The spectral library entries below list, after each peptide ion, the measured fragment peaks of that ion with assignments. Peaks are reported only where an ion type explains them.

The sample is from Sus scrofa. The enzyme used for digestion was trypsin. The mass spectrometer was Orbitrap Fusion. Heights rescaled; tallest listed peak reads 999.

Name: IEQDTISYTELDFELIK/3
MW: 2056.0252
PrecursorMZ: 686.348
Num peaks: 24
215.139 348 a2
242.188 80 y2-H2O
243.134 320 b2
260.197 288 y2
373.282 155 y3
392.149 86 int. DFE
439.257 88 y7++
459.210 85 int. TELD
502.329 110 y4
505.234 179 int. ELDF
554.301 88 y9++
569.256 210 b5-H2O
587.268 250 b5
649.395 402 y5
682.341 198 b6-H2O
700.353 180 b6
764.422 935 y6
769.378 307 b7-H2O
787.382 119 b7
877.506 999 y7
1006.547 739 y8
1107.595 525 y9
1270.664 113 y10
1357.689 123 y11
Match probability: 0.99